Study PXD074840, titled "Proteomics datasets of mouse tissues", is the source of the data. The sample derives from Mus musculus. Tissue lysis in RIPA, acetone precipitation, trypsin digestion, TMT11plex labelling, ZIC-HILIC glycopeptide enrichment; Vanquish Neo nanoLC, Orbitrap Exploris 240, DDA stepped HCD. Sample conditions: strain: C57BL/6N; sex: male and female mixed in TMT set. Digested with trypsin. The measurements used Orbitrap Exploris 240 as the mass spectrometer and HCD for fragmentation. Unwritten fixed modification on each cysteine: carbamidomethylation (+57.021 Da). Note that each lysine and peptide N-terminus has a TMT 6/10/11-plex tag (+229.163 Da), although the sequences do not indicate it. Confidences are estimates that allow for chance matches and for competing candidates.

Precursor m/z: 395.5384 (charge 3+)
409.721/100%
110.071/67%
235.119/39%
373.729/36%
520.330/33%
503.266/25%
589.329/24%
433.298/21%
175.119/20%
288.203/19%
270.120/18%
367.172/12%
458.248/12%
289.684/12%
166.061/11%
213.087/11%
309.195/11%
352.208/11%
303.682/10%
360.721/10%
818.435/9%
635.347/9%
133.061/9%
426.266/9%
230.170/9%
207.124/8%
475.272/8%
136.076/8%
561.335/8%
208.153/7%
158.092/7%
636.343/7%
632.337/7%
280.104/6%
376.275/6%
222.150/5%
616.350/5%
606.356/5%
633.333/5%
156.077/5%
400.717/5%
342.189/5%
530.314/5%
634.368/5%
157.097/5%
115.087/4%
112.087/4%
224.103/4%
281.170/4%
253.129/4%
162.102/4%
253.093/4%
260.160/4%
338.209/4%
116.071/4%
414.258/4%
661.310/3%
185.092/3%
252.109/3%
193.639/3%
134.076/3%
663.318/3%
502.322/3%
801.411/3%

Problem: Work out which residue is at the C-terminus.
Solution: That is asparagine (N).

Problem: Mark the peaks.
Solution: 110.071: immonium H; 112.087: immonium R-NH3; 133.061: y_1; 136.076: immonium Y; 185.092: PD-CO internal; 193.639: b_1++; 207.124: PH-CO internal; 213.087: PD internal; 222.150: b_2++; 230.170: cleaved tag; 235.119: PH internal; 252.109: y_2-H2O; 253.093: y_2-NH3; 270.120: y_2; 303.682: b_3++; 352.208: b_4++; 367.172: y_3; 400.717: b_5-H2O++; 409.721: b_5++; 426.266: b_2-NH3; 458.248: b_6++; 589.329: b_3-NH3; 606.356: b_3; 801.411: b_5-NH3; 818.435: b_5

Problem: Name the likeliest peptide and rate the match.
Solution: RGYPDPHN
Probability correct: 0.99
Lower-ranked matches: n/a

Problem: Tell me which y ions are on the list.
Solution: y1, y2 and y3.

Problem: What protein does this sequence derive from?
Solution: Nidogen-1 (Nid1, P10493), residues 318 to 325.

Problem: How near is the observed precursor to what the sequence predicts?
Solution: Using the theoretical m/z of 395.5385, one obtains an error of -0.3 ppm.